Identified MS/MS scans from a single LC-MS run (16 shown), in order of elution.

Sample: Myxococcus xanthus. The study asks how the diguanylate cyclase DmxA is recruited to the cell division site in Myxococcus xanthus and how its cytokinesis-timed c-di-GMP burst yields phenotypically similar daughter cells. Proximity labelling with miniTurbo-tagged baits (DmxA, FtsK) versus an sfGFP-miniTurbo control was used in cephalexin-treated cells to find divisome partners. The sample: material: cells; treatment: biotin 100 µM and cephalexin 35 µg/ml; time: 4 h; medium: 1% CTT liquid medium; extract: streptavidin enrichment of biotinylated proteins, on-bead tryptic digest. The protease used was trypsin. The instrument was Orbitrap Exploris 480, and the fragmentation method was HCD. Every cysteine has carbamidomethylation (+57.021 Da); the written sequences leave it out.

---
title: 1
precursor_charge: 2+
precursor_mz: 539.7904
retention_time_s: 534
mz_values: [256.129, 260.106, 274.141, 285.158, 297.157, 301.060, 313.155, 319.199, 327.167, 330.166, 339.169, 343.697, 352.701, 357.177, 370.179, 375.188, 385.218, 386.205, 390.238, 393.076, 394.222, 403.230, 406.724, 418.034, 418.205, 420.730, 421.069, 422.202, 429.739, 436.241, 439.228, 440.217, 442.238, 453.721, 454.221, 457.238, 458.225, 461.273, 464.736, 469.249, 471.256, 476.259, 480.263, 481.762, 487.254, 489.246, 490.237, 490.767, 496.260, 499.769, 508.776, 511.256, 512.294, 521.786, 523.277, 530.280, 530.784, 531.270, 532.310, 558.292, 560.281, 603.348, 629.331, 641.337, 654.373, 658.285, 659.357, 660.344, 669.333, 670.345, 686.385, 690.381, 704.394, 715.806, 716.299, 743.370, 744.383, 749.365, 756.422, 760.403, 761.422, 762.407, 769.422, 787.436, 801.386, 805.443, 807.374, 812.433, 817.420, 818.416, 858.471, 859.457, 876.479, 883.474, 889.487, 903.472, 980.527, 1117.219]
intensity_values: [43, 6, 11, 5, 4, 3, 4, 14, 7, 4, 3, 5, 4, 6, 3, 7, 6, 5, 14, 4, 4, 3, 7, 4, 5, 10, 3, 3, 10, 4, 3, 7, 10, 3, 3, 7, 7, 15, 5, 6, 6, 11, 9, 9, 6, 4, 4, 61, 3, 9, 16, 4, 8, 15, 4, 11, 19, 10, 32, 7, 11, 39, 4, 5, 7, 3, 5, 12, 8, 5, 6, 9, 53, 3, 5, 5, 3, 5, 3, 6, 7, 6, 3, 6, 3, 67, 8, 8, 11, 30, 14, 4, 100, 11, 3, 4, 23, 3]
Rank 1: TTATTAAAAATK
Confidence in the match: 0.99
Could also be: nothing close
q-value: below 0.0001
Peak annotations:
256.129: b3-H2O
274.141: b3
285.158: int(AAAA)
319.199: y3
343.697: y8-H2O++
352.701: y8++
357.177: b4-H2O
375.188: b4
390.238: y4
394.222: y9-H2O++
403.230: y9++
429.739: y10-H2O++
458.225: b5-H2O
461.273: y5
480.263: y11-H2O++
530.784: p-H2O++
532.310: y6
603.348: y7
686.385: y8-H2O
704.394: y8
787.436: y9-H2O
805.443: y9
858.471: y10-H2O
859.457: y10-NH3
876.479: y10
Looks chimeric with: MQGTVAAGDAR [z=2] - b2 260.106, y4 418.205, y5 489.246, y6 560.281, y9 817.420

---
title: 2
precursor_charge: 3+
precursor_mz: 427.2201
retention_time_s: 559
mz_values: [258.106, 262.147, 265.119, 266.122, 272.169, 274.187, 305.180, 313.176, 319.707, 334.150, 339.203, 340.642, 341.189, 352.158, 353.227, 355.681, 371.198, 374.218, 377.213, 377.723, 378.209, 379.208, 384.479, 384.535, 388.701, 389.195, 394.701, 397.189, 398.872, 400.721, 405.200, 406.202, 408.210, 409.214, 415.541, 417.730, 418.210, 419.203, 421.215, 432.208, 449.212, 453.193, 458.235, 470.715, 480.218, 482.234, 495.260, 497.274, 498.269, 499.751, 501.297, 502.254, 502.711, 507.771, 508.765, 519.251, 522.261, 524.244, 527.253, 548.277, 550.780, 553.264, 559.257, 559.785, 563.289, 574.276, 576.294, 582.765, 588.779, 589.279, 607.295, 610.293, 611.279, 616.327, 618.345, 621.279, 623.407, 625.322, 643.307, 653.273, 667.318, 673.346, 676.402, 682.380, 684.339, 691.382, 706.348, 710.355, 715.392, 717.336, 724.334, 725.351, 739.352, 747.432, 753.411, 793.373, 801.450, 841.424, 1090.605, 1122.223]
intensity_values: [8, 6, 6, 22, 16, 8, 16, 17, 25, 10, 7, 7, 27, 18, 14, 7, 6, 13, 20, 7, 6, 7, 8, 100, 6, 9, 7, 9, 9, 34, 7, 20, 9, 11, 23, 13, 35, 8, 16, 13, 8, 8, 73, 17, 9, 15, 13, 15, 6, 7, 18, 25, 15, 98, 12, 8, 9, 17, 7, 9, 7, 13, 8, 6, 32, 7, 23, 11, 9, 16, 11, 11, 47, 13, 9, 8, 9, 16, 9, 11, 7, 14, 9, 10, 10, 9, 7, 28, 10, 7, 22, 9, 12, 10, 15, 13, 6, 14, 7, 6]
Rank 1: GAHVDVSRPEGR
Confidence in the match: 0.90
Could also be: nothing close
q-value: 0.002
Peak annotations:
266.122: b3
384.535: y10+++
400.721: y7++
408.210: y11+++
421.215: p-H2O+++
458.235: y4
480.218: b5
507.771: y9++
553.264: b11++
576.294: y10++
684.339: y6-NH3

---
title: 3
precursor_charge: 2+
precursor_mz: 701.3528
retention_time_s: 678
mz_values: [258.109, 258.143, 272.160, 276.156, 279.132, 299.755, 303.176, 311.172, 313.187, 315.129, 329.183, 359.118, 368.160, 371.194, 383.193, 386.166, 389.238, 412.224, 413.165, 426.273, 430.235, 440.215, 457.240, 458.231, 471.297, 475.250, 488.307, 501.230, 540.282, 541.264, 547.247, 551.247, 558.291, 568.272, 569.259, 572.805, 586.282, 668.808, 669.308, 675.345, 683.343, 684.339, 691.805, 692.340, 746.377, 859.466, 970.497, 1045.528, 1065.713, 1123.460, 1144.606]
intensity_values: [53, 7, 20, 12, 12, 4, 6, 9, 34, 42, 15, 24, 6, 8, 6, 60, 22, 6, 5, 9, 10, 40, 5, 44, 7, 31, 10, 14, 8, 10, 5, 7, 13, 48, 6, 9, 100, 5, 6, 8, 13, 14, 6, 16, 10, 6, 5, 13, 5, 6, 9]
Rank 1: EQVDALAKDEQR
Confidence in the match: 0.99
Could also be: nothing close
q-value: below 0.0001
Peak annotations:
258.109: b2
303.176: y2
329.183: a3
371.194: int(DALA)
430.235: y7++
457.240: y8-NH3++
501.230: int(KDEQ)
541.264: b10-H2O++
547.247: y4
572.805: y10++
675.345: y5
692.340: p-H2O++
746.377: y6
859.466: y7
970.497: b9
1045.528: y9
1144.606: y10

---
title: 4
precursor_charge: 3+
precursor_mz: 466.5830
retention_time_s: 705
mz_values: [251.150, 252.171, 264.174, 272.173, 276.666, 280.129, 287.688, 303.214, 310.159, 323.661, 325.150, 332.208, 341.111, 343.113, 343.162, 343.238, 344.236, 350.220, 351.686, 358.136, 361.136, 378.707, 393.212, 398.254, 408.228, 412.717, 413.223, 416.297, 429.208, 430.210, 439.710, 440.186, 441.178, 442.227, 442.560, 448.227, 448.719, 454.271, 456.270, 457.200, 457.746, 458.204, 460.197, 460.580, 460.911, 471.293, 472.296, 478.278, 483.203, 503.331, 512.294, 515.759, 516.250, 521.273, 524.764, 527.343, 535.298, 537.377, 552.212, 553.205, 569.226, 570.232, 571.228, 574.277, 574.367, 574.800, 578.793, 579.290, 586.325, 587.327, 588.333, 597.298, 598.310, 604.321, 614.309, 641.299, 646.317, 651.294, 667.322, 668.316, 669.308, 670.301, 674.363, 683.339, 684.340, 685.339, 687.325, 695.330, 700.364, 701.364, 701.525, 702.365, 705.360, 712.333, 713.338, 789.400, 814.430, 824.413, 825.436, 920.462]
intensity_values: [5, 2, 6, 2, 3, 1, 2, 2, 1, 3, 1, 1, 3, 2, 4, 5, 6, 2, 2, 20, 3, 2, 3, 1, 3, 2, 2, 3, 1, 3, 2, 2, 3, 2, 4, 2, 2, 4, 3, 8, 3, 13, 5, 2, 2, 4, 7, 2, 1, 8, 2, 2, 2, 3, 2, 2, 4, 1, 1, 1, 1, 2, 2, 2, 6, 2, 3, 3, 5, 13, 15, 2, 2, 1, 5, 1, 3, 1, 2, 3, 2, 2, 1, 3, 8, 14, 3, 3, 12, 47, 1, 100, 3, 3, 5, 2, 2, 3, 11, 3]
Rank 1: HIVQGCEASLKR
Confidence in the match: 0.90
Could also be: nothing close
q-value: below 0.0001
Peak annotations:
251.150: b2
252.171: y4++
287.688: y5++
303.214: y2
332.208: b3-H2O
350.220: b3
416.297: y3
460.580: p-H2O+++
460.911: p-NH3+++
478.278: b4
503.331: y4
515.759: y9-H2O++
516.250: y9-NH3++
524.764: y9++
535.298: b5
574.367: y5
695.330: b6
920.462: y8

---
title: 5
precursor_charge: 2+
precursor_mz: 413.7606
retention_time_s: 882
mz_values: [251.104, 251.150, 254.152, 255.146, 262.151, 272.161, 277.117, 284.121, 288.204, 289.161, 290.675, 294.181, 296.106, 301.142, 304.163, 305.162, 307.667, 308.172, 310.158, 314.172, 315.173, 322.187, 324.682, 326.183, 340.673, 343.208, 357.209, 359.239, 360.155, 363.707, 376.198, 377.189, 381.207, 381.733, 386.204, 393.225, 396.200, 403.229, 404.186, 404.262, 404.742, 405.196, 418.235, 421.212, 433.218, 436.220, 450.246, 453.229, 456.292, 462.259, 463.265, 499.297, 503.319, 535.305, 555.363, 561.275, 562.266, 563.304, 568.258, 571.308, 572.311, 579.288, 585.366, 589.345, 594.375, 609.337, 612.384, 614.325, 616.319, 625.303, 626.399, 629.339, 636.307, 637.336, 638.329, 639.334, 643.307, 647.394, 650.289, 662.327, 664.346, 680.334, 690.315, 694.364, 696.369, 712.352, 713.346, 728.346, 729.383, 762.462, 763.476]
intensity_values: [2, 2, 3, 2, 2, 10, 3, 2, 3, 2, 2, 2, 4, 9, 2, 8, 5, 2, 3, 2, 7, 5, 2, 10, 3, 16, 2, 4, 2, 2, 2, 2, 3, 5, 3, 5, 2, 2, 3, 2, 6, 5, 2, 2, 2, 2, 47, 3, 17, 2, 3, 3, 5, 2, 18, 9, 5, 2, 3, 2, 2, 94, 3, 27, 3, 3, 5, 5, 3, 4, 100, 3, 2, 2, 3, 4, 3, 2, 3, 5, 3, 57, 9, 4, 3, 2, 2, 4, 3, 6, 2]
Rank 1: TVAVIPAR
Confidence in the match: 0.95
Could also be: nothing close
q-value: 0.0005
Peak annotations:
254.152: b3-H2O
272.161: b3
326.183: y3-NH3
343.208: y3
456.292: y4
555.363: y5
626.399: y6
Looks chimeric with: FTEGAFR [z=2] - y2 322.187, y3 393.225, y4 450.246, y5 579.288, y6 680.334

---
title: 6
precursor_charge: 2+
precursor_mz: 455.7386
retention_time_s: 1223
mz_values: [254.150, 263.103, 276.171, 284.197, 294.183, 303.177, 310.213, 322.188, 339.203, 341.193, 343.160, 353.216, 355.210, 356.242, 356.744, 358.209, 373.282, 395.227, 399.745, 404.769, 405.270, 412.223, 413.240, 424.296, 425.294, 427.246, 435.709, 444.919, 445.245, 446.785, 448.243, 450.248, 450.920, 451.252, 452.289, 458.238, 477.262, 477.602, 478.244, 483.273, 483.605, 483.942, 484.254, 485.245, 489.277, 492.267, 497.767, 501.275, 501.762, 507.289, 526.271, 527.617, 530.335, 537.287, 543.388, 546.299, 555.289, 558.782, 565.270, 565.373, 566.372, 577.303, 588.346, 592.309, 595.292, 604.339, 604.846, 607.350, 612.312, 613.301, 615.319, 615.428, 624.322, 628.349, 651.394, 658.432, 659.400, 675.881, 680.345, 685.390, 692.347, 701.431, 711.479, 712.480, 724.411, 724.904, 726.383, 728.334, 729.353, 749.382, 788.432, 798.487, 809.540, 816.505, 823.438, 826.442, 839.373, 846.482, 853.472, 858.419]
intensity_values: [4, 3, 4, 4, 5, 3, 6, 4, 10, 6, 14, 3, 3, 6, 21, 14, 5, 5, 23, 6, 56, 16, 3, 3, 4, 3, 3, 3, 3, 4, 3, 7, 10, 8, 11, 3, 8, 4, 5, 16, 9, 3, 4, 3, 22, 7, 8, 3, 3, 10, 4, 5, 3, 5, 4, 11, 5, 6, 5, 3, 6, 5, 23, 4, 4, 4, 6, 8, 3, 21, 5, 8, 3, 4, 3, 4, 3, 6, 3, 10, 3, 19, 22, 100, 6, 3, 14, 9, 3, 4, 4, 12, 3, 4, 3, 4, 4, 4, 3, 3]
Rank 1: SPISMTFK
Confidence in the match: 0.90
Could also be: nothing close
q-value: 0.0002
Peak annotations:
276.171: y2-H2O
294.183: y2
395.227: y3
412.223: y7++
526.271: y4
595.292: y5-H2O
613.301: y5
726.383: y6
823.438: y7

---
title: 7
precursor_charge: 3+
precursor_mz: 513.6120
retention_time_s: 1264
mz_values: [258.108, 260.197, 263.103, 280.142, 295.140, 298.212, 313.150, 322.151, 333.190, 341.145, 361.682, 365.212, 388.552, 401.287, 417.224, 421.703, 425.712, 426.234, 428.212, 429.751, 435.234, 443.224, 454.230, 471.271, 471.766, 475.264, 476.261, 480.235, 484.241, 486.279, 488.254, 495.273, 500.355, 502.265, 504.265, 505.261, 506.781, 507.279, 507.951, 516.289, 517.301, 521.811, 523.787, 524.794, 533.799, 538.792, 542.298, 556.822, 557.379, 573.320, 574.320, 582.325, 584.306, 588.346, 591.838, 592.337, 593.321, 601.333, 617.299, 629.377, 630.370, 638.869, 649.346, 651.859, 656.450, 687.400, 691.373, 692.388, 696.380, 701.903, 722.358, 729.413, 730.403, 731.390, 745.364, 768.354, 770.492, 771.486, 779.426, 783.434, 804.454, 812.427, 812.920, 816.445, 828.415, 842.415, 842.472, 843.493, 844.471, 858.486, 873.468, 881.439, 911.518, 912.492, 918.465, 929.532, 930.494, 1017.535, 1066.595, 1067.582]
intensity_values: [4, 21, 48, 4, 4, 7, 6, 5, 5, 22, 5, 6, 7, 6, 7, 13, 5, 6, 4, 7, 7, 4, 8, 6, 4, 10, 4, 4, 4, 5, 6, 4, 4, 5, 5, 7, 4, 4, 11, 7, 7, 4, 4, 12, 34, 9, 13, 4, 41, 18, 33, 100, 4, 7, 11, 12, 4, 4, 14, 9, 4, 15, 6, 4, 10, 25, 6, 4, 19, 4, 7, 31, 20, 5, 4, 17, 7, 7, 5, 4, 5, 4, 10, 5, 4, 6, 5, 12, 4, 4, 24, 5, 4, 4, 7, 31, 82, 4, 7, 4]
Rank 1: FDIPHSLPKEEVK
Confidence in the match: 0.99
Could also be: nothing close
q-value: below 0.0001
Peak annotations:
263.103: b2
322.151: int(PHS)
365.212: y6++
388.552: y10+++
435.234: int(IPHS)
484.241: int(PKEE)
504.265: y4
524.794: y9-H2O++
533.799: y9++
573.320: y10-H2O++
582.325: y10++
638.869: y11++
696.380: y12++
729.413: y6
911.518: y8-H2O
929.532: y8
1066.595: y9
Looks chimeric with: AGENVGVLLR [z=2] - b3 258.108, y3 401.287, y4 500.355, y5 557.379, y6 656.450, y7 770.492

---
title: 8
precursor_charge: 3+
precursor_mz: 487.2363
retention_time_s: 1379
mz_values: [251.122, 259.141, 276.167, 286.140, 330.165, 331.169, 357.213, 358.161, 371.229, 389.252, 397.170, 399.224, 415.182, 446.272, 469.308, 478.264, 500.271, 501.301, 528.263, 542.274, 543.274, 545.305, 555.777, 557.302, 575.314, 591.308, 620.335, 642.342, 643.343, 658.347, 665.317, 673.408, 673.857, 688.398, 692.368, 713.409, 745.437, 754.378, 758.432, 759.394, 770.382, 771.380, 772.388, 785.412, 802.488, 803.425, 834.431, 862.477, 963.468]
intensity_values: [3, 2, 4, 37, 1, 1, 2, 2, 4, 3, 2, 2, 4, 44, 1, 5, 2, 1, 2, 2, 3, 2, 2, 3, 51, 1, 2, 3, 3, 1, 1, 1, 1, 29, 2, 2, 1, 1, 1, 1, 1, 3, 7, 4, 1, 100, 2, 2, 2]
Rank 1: MFAFEDVTESKR
Confidence in the match: 0.90
Could also be: nothing close
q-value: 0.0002
Peak annotations:
251.122: a2
555.777: y9++
620.335: y5
834.431: y7
963.468: y8
Looks chimeric with: GIDLEGLTR [z=2] - y2 276.167, b3 286.140, y3 389.252, b4 399.224, y4 446.272, b5 528.263, y5 575.314, y6 688.398, y7 803.425

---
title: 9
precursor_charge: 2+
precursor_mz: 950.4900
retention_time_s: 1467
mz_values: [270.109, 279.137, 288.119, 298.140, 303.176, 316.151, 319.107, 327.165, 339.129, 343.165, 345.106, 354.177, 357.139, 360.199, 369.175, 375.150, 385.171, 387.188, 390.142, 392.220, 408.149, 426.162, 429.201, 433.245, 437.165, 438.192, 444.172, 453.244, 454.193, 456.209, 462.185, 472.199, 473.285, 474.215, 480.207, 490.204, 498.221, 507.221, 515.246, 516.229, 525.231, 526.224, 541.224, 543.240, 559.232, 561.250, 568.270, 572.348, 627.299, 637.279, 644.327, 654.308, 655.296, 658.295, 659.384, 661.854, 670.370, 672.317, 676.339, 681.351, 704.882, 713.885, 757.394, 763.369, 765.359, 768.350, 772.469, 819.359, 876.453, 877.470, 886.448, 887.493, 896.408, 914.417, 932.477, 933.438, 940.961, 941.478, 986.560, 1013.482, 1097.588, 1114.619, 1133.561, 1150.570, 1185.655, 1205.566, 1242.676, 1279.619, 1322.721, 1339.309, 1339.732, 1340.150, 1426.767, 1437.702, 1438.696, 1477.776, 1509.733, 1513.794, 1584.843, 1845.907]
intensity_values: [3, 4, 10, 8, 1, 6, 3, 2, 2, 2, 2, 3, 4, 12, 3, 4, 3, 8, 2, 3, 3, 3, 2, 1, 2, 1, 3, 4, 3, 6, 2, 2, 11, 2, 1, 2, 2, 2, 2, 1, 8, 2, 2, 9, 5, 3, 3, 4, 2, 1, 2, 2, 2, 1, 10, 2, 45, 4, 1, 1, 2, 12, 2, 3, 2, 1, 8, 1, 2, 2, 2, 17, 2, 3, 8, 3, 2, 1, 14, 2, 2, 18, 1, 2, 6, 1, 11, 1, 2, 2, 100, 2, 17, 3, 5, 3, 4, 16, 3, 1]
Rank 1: VSEASSPGAQVDLSVLGQR
Confidence in the match: 0.99
Could also be: nothing close
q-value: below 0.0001
Peak annotations:
270.109: int(SEA-H2O)
288.119: int(SEA)
298.140: b3-H2O
303.176: y2
316.151: b3
354.177: int(PGAQ)
360.199: y3
369.175: b4-H2O
375.150: int(SEAS)
387.188: b4
453.244: int(PGAQV)
456.209: b5-H2O
473.285: y4
474.215: b5
543.240: b6-H2O
561.250: b6
568.270: int(PGAQVD)
572.348: y5
658.295: b7
659.384: y6
661.854: y13-NH3++
670.370: y13++
704.882: y14-H2O++
713.885: y14++
757.394: y15++
768.350: b9-H2O
772.469: y7
887.493: y8
896.408: b10-H2O
914.417: b10
941.478: p-H2O++
986.560: y9
1013.482: b11
1097.588: y10-NH3
1114.619: y10
1185.655: y11
1242.676: y12
1322.721: y13-NH3
1339.732: y13
1426.767: y14
1513.794: y15
1584.843: y16

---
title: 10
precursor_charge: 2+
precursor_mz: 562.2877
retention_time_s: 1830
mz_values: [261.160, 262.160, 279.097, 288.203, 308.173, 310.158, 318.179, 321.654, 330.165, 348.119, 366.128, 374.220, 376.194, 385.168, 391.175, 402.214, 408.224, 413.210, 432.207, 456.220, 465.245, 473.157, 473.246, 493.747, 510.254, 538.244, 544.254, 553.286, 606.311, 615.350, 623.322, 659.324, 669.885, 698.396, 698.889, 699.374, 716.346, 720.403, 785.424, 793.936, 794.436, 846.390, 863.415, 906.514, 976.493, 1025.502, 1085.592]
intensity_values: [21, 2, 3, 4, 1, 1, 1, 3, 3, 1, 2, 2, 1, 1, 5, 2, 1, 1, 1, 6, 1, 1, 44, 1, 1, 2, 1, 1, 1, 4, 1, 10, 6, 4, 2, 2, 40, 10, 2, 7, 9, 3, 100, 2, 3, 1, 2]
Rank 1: FIFGWPNSR
Confidence in the match: 0.99
Could also be: nothing close
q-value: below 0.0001
Peak annotations:
261.160: b2
318.179: int(IFG)
321.654: y5-NH3++
330.165: y5++
376.194: y3
391.175: int(FGW)
408.224: b3
432.207: y7++
456.220: y4-NH3
465.245: b4
473.246: y4
553.286: p-H2O++
659.324: y5
716.346: y6
846.390: y7-NH3
863.415: y7
976.493: y8

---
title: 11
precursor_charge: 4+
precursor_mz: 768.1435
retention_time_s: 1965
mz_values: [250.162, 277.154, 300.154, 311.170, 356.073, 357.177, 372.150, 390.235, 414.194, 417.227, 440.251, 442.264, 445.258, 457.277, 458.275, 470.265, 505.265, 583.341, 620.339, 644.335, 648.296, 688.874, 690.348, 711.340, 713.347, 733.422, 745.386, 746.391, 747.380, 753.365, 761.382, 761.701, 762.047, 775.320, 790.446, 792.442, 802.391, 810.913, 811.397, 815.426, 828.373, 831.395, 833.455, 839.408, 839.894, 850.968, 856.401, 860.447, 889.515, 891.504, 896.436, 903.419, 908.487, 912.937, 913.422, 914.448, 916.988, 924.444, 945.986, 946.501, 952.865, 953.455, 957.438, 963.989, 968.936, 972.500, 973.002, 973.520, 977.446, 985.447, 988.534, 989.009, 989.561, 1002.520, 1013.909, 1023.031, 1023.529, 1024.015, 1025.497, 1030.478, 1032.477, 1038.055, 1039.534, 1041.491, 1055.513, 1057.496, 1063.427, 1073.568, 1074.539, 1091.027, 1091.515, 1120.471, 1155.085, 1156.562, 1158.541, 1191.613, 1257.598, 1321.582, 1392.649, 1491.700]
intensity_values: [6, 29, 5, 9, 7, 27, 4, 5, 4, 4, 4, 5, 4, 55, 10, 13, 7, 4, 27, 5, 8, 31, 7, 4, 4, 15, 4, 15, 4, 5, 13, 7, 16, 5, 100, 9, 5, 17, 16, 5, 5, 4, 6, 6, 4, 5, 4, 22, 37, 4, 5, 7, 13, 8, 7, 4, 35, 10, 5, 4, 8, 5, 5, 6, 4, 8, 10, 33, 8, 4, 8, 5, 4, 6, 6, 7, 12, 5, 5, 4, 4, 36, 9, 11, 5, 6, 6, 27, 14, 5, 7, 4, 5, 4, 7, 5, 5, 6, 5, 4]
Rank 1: IYLDGQAYTTQDADRIEQVVGLYPNVK
Confidence in the match: 0.99
Could also be: nothing close
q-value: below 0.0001
Peak annotations:
277.154: b2
311.170: int(PNV)
357.177: int(EQV)
372.150: int(DGQA)
390.235: b3
414.194: int(LDGQ)
440.251: y4-NH3
445.258: y8++
457.277: y4
505.265: b4
620.339: y5
690.348: b6
733.422: y6
761.382: b7
790.446: y7
850.968: y15++
856.401: b15++
889.515: y8
908.487: y16++
912.937: b16++
924.444: b8
963.989: y17-NH3++
968.936: b17-NH3++
972.500: y17++
973.002: y17++ M+1
977.446: b17++
1023.031: y18++
1023.529: y18++ M+1
1025.497: b9
1032.477: b18-H2O++
1041.491: b18++
1073.568: y19++
1091.027: b19++
1155.085: y20++

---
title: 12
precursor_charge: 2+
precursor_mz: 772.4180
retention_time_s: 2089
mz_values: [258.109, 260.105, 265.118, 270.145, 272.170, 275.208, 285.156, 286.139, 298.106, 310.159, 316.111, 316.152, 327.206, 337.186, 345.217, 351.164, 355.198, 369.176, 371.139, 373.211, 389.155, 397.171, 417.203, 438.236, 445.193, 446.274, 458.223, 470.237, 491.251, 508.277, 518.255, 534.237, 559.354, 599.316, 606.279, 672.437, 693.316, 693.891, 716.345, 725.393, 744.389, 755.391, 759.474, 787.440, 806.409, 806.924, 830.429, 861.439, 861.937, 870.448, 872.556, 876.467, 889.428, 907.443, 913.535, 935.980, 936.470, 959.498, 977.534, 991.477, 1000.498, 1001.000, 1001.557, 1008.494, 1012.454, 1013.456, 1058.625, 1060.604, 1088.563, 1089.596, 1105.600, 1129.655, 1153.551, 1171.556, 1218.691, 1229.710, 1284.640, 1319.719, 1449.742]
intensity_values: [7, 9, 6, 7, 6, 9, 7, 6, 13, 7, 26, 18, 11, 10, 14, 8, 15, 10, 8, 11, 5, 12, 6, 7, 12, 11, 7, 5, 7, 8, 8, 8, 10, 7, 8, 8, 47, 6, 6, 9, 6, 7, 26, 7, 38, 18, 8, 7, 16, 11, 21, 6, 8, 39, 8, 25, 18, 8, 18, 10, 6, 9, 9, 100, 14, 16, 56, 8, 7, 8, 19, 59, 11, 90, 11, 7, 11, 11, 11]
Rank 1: EGEVAGEISLLTGLR
Confidence in the match: 0.99
Could also be: nothing close
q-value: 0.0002
Peak annotations:
258.109: int(AGE)
286.139: int(GEV)
298.106: b3-H2O
316.111: b3
397.171: b4-H2O
446.274: y4
559.354: y5
672.437: y6
759.474: y7
872.556: y8
1058.625: y10
1129.655: y11

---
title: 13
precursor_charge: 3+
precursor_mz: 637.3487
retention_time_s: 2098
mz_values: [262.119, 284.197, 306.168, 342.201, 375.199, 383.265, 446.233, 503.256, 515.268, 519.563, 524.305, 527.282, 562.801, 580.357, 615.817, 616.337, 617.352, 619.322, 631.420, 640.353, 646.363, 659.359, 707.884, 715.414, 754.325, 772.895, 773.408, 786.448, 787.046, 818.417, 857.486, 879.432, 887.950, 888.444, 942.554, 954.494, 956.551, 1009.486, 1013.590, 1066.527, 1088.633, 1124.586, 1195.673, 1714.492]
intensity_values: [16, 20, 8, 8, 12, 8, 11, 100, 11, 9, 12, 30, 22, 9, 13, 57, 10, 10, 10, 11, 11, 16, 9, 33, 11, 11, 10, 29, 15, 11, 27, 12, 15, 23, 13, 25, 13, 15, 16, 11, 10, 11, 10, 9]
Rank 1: LAVVGEDAAQVAAVLGAAER
Confidence in the match: 0.99
Could also be: nothing close
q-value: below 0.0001
Peak annotations:
284.197: b3
375.199: y3
383.265: b4
446.233: y4
503.256: y5
616.337: y6
715.414: y7
786.448: y8
857.486: y9
954.494: b10
956.551: y10
1124.586: b12

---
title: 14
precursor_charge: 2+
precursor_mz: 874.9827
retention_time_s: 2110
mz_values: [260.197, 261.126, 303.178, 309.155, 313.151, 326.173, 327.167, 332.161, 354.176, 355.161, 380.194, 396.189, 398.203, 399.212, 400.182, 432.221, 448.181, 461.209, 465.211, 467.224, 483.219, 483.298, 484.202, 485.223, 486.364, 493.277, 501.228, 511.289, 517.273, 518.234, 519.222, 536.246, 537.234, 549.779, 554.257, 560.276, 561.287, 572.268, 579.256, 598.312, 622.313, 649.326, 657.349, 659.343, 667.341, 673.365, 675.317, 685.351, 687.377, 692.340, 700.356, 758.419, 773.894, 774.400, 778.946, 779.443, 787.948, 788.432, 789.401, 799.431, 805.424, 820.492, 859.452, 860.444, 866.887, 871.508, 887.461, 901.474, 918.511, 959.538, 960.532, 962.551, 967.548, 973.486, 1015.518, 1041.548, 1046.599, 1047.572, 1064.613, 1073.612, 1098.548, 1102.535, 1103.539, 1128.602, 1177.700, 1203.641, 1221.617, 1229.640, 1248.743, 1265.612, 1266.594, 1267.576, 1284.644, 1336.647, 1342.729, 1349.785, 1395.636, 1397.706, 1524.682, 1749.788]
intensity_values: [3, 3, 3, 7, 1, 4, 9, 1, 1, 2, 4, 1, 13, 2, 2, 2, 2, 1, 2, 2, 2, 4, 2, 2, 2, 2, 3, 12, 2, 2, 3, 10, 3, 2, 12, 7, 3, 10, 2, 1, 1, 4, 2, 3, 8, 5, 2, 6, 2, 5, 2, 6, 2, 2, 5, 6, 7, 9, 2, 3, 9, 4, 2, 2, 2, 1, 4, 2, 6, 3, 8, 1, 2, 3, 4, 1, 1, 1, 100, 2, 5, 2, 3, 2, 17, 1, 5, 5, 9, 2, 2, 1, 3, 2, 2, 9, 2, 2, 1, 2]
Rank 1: SSPQTAIPFGNYLLIK
Confidence in the match: 0.99
Could also be: nothing close
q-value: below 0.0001
Peak annotations:
260.197: y2
309.155: int(PQT-H2O)
313.151: int(SPQ)
327.167: int(PQT)
398.203: int(PQTA)
400.182: b4
483.219: b5-H2O
484.202: b5-NH3
486.364: y4
501.228: b5
511.289: int(PQTAI)
554.257: b6-H2O
572.268: b6
579.256: int(PFGNY)
667.341: b7-H2O
685.351: b7
692.340: int(PFGNYL)
778.946: y14-H2O++
779.443: y14-NH3++
787.948: y14++
820.492: y7
967.548: y8
1064.613: y9
1177.700: y10
1248.743: y11
1349.785: y12
Looks chimeric with: M[Oxidation]LAEVVVLPQEEYENWIQEQR [z=3] - b2 261.126, y2 303.178, b3 332.161, y3 432.221, b4 461.209, b5 560.276, b6 659.343, y5 673.365, y7 973.486

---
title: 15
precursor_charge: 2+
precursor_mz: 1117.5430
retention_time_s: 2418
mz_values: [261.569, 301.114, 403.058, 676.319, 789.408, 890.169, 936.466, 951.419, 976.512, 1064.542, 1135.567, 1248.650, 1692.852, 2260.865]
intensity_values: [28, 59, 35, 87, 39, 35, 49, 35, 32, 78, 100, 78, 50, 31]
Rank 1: DANLENDTLLAQFLGMNQAR
Confidence in the match: 0.90
Could also be: nothing close
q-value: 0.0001
Peak annotations:
301.114: b3
676.319: y6
789.408: y7
936.466: y8
1135.567: y10
1248.650: y11

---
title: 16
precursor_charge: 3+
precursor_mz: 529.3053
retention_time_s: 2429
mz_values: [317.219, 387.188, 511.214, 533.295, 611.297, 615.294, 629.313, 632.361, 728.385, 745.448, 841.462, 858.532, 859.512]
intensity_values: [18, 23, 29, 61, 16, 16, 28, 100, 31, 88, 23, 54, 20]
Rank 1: LAEDSLVILVSEAVK
Confidence in the match: 0.90
Could also be: nothing close
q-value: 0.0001
Peak annotations:
317.219: y3
387.188: int(VSEA)
533.295: y5
611.297: b6-H2O
629.313: b6
632.361: y6
728.385: b7
745.448: y7
841.462: b8
858.532: y8